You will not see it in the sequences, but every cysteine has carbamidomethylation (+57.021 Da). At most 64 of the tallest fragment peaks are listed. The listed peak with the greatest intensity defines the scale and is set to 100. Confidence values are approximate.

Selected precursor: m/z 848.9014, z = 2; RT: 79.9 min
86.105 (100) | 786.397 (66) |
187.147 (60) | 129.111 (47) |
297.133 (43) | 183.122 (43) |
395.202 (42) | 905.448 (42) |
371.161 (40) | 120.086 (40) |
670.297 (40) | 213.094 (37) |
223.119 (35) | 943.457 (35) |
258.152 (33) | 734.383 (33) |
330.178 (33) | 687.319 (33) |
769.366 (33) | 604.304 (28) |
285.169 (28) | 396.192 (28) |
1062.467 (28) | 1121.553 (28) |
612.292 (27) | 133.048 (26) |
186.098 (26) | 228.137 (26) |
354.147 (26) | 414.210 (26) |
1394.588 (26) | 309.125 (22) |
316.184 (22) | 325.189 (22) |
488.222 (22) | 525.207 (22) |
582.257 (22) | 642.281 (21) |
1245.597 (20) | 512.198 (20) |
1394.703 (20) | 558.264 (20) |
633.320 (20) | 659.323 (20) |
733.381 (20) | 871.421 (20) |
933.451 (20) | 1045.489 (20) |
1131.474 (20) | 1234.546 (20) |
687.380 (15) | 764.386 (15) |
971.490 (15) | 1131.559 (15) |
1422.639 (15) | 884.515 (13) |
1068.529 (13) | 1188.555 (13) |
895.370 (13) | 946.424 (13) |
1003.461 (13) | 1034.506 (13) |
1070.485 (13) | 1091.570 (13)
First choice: RCIQEVFESLCQK - 99%
Elemental formula: C71H117N21O23S2; Backbone bonds with an ion: 6 of 12; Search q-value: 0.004; Measured neutral mass: 1695.788 Da
Fragment assignments:
86.105 (100) "unassigned" | 786.397 (66) "b_6" |
187.147 (60) "unassigned" | 129.111 (47) "a_1" |
297.133 (43) "unassigned" | 183.122 (43) "unassigned" |
395.202 (42) "unassigned" | 905.448 (42) "a_7" |
371.161 (40) "unassigned" | 120.086 (40) "unassigned" |
670.297 (40) "b_5-17" | 213.094 (37) "unassigned" |
223.119 (35) "unassigned" | 943.457 (35) "unassigned" |
258.152 (33) "y_2-17" | 734.383 (33) "unassigned" |
330.178 (33) "unassigned" | 687.319 (33) "b_5" |
769.366 (33) "b_6-17" | 604.304 (28) "unassigned" |
285.169 (28) "unassigned" | 396.192 (28) "unassigned" |
1062.467 (28) "b_8" | 1121.553 (28) "y_9-18" |
612.292 (27) "unassigned" | 133.048 (26) "unassigned" |
186.098 (26) "unassigned" | 228.137 (26) "unassigned" |
354.147 (26) "unassigned" | 414.210 (26) "unassigned" |
1394.588 (26) "unassigned" | 309.125 (22) "unassigned" |
316.184 (22) "unassigned" | 325.189 (22) "unassigned" |
488.222 (22) "unassigned" | 525.207 (22) "unassigned" |
582.257 (22) "unassigned" | 642.281 (21) "unassigned" |
1245.597 (20) "b_10-17" | 512.198 (20) "unassigned" |
1394.703 (20) "unassigned" | 558.264 (20) "b_4" |
633.320 (20) "unassigned" | 659.323 (20) "a_5" |
733.381 (20) "unassigned" | 871.421 (20) "unassigned" |
933.451 (20) "b_7" | 1045.489 (20) "b_8-17" |
1131.474 (20) "unassigned" | 1234.546 (20) "unassigned" |
687.380 (15) "unassigned" | 764.386 (15) "y_6" |
971.490 (15) "unassigned" | 1131.559 (15) "b_9-18" |
1422.639 (15) "b_11" | 884.515 (13) "unassigned" |
1068.529 (13) "unassigned" | 1188.555 (13) "unassigned" |
895.370 (13) "unassigned" | 946.424 (13) "unassigned" |
1003.461 (13) "unassigned" | 1034.506 (13) "a_8" |
1070.485 (13) "unassigned" | 1091.570 (13) "unassigned"

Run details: Conditions of this sample: organism: Helicobacter pylori. Enzyme: trypsin.